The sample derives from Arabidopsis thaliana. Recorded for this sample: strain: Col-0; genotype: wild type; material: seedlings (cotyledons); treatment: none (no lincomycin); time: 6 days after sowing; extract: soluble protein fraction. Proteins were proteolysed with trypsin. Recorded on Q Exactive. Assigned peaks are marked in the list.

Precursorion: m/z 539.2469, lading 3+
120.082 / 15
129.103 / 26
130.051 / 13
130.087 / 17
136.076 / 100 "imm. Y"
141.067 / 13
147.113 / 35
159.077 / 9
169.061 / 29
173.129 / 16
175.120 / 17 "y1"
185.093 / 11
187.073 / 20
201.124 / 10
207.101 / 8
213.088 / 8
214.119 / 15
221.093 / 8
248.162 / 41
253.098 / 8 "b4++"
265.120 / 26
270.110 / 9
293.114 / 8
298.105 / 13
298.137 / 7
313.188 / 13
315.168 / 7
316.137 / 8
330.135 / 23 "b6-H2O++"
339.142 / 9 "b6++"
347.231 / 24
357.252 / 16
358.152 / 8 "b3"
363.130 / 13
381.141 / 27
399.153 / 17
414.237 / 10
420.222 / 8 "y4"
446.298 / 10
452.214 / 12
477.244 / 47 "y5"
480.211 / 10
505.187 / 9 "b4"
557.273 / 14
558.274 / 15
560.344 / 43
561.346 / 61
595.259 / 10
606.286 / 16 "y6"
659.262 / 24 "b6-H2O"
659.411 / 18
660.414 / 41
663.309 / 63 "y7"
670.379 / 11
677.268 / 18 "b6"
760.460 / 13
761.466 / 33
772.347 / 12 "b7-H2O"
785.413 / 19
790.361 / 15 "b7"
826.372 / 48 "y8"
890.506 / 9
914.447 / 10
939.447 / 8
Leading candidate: HGYM(ox)ATIYGEGGTSR (near certain)
Chemical formula: C68H102N20O24S | Share of listed intensity explained: 34% | Bond coverage: 9 of 14